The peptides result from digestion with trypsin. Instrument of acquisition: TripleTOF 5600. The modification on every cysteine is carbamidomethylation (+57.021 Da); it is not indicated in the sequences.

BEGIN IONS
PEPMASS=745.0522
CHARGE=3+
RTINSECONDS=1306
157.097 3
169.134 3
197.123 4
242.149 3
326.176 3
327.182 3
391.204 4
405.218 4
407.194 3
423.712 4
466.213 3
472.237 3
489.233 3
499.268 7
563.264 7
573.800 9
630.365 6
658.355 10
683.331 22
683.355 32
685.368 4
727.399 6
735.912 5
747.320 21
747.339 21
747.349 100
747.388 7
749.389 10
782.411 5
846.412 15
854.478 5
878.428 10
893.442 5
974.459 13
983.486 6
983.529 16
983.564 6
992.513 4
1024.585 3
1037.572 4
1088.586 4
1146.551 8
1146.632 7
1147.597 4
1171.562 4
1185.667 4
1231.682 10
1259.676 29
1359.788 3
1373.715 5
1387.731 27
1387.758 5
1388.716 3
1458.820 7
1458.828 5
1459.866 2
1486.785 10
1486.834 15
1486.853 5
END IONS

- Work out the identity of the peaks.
  466.213 y_4+, 563.264 y_5+ +P, 747.349 y_7+ +PS, 846.412 y_8+ +V, 423.712 y_8++, 974.459 y_9+ +Q, 391.204 b_3+ +FSR, 658.355 b_6+ +PGL, 854.478 b_8+ +PV, 983.529 b_9+ +E, 573.800 b_10++ +Y, 1259.676 b_11+ +L, 1387.731 b_12+ +Q, 1486.785 b_13+ +V, 782.411 y_8-CH4SO+, 685.368 b_12-H2O++, 992.513 b_18-H2O++, 1231.682 a_11+, 242.149 internal-LQ, 489.233 internal-PVEY

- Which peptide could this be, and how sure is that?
  FSRPGLPVEYLQVPSPSM(+15.99)GR (high)

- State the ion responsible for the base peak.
  Peak m/z 747.349 -> y_7+: the last 7 residues (PSPSMGR), charge 1+.

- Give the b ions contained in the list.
  b3, b6, b8, b9, b10, b11, b12 and b13.

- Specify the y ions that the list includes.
  y4, y5, y7, y8 and y9.